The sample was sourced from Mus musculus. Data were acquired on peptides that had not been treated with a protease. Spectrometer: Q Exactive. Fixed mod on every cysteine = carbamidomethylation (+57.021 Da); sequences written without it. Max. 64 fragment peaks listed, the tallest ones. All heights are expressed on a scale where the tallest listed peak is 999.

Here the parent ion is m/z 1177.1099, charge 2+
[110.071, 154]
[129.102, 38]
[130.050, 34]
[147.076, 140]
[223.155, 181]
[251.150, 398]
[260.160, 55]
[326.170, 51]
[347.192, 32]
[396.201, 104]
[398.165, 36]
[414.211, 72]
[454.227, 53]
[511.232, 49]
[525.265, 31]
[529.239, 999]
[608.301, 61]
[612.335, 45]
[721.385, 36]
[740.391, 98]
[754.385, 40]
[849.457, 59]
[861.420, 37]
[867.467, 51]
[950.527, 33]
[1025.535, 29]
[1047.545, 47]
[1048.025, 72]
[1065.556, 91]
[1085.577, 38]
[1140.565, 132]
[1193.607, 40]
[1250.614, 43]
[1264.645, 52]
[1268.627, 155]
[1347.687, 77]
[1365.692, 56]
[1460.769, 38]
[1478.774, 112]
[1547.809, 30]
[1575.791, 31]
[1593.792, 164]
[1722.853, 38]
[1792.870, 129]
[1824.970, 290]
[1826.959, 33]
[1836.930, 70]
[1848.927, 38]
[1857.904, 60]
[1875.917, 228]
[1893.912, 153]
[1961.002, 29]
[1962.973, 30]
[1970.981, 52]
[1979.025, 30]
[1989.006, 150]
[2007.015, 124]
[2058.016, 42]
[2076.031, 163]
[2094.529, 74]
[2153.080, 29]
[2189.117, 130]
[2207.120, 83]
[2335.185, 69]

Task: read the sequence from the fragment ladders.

Precursor m/z 1177.1099, charge 2+, neutral mass 2352.205 Da.

In the y series, reading runs from the C-terminus and begins at water plus a proton (19.018):
y1 147.076: +128.058 = Q
y2 260.160: +113.084 = L/I
y3 347.192: +87.032 = S
y ion 1085.577: +738.385 = residues not identified by this step
y ion 1824.970: +739.393 = residues not identified by this step
The whole peptide (MH+) lies 528.24 above the last y ion, matching residues not identified by this step

b ions read from the N-terminal end; the starting point is a proton (1.007):
b2 251.150: +250.143 = possibly H + L/I (order not shown)
b3 414.211: +163.061 = Y
b4 529.239: +115.028 = D
b6 754.385: +225.146 = possibly K + P (order not shown)
b7 867.467: +113.082 = L/I
b9 1025.535: +158.068 = possibly A + S, or G + T (order not shown)
b10 1140.565: +115.030 = D
b11 1268.627: +128.062 = Q
b12 1365.692: +97.065 = P
b13 1478.774: +113.082 = L/I
b14 1593.792: +115.018 = D
b16 1792.870: +199.078 = possibly A + Q (order not shown)
b17 1893.912: +101.042 = T
b18 2007.015: +113.103 = L/I
b20 2207.120: +200.105 = possibly L/I + S, or T + V (order not shown)
The gap from the last b ion to the whole peptide (MH+, less water) is 128.08, which corresponds to Q

The steps fix [250.143]YD[225.146]L[158.068]DQPLD[199.078]TLSLQ, where a mass stands for residues that they leave open. L is written for L/I.

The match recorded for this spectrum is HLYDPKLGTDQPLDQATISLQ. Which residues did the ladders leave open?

250.143 Da is HL, whose residues add up to 250.143.
225.146 Da is PK, whose residues add up to 225.148.
158.068 Da is GT, whose residues add up to 158.069.
199.078 Da is QA, whose residues add up to 199.096.
Whole peptide: calculated 2352.196 Da, measured 2352.205.

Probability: 0.99
Ion assignments: b4+ (529.239), b2+ (251.150), y17+ (1824.970), b17-H2O+ (1875.917), a2+ (223.155), b14+ (1593.792), b19-H2O+ (2076.031), b11+ (1268.627), H immonium (110.071), b17+ (1893.912), b18-H2O+ (1989.006), y1+ (147.076), b10+ (1140.565), b20-H2O+ (2189.117), b16+ (1792.870), b18+ (2007.015), b13+ (1478.774), b3-H2O+ (396.201), b20+ (2207.120), b12-H2O+ (1347.687), b3+ (414.211), b7-H2O+ (849.457), b12+ (1365.692), y2+ (260.160), int. DQPL (454.227), int. PLD (326.170), b7+ (867.467), b4-H2O+ (511.232), b19++ (1047.545), int. PKLGTD (612.335), b11-H2O+ (1250.614), b6+ (754.385), y10+ (1085.577), b13-H2O+ (1460.769), b15++ (861.420), y1-NH3+ (130.050), y3+ (347.192), b14-H2O+ (1575.791), int. PLDQA (525.265), a18+ (1979.025), b9+ (1025.535)